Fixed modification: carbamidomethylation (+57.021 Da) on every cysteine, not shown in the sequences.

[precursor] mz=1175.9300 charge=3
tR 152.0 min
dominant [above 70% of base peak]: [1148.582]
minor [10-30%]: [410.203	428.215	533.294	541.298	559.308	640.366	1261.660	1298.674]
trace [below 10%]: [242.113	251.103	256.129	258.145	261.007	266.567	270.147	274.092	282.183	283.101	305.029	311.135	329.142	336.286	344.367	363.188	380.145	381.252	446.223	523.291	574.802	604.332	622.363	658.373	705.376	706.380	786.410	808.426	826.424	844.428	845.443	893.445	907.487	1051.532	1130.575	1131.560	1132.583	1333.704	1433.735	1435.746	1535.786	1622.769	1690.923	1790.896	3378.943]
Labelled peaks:
363.188 → y3 +SEK
533.294 → y5 +GL
604.332 → y6 +A
705.376 → y7 +T
907.487 → y9 +TT
1051.532 → y11 +GS
1148.582 → y12 +P
574.802 → y12++
1261.660 → y13 +L
1433.735 → y15 +TA
258.145 → y2-H2O
1130.575 → y12-H2O
1131.560 → y12-NH3
242.113 → PGS internal
282.183 → ALP internal
Likeliest peptide: (ac)-TSVFVGEPKTSPITSASMETTALPGSTTTAGLSEK
ID confidence: high
Competing matches: none
Mods: acetylation on the N-terminus
Elemental formula: C151H249N37O57S
Precursor error: +6.7 ppm
Share of listed intensity explained: 48%
Backbone bonds with an ion: 9 of 34
Measured neutral mass: 3524.768 Da
Order not fixed by the main ion series: T1-T20, T21-A22, G25-S26, G31-L32, S33-K35

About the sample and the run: The sample was prepared from Homo sapiens. Fragment ions were generated by HCD.